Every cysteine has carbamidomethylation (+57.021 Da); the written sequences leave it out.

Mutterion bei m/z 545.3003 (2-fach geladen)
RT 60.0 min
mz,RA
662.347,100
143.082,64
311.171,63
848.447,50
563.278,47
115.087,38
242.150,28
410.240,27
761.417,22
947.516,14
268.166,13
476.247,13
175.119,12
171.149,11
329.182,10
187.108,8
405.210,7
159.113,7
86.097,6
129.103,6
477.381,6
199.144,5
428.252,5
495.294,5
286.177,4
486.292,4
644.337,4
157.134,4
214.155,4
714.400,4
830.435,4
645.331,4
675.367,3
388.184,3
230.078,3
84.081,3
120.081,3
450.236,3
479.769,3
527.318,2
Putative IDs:
* (carb)-VVSVVSATER, 99%
Modifications: carbamylation on the N-terminus; Chemical formula: C45H80N14O17; Bond coverage: 8 of 9; Protein match: AT-rich interactive domain-containing protein 4A (ARID4A, P29374); Organism: Homo sapiens
Fragment ions:
- y6, 662.347
- b1, 143.082
- b3-H2O, 311.171
- y8, 848.447
- y5, 563.278
- a1, 115.087
- b2, 242.150
- b4-H2O, 410.240
- y7, 761.417
- y9, 947.516
- internal VSV-H2O, 268.166
- y4, 476.247
- y1, 175.119
- internal VV-CO, 171.149
- b3, 329.182
- internal VS, 187.108
- y3, 405.210
- internal VS-CO, 159.113
- internal VV, 199.144
- b4, 428.252
- internal VSV, 286.177
- y6-H2O, 644.337
- a2, 214.155
- y8-H2O, 830.435
- y3-NH3, 388.184
- b5, 527.318

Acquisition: Derived from Homo sapiens. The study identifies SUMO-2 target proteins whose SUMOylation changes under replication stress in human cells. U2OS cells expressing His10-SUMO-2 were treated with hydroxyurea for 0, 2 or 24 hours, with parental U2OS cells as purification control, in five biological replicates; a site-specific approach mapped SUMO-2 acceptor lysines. Sample conditions: strain: U2OS; treatment: hydroxyurea; time: 24 h; extract: His10-SUMO-2 conjugate purification (denaturing). The peptides result from digestion with trypsin. Dissociation method: HCD.